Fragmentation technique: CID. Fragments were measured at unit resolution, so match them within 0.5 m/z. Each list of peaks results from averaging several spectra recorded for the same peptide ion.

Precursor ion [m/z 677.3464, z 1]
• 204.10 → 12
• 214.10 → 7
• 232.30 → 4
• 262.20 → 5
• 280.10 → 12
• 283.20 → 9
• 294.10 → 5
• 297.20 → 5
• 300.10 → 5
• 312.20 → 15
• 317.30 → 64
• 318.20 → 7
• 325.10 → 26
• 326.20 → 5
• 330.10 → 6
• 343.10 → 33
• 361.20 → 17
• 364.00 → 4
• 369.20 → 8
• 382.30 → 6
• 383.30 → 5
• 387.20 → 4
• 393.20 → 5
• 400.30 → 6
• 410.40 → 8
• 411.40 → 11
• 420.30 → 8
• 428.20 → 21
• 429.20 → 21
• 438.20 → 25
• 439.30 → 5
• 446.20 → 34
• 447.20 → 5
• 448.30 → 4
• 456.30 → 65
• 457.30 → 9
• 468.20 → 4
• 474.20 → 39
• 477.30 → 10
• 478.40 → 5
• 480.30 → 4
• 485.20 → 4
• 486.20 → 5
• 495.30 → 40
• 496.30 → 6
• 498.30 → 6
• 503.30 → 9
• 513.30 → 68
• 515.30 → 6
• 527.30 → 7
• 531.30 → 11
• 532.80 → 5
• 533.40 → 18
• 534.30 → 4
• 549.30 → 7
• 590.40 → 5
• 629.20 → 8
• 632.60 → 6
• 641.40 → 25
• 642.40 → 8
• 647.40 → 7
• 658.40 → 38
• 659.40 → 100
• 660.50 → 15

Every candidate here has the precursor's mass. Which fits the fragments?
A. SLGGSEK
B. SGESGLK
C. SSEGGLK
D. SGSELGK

D

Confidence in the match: 99%
Peak annotations: [(317.30, "y3"), (533.40, "y5"), (361.20, "b4"), (474.20, "b5"), (531.30, "b6"), (343.10, "b4-H2O"), (456.30, "b5-H2O"), (513.30, "b6-H2O"), (503.30, "a6"), (204.10, "y2 or a3"), (446.20, "a5 or y4"), (659.40, "precursor-H2O"), (457.30, "b5-H2O M+1"), (534.30, "y5 M+1")]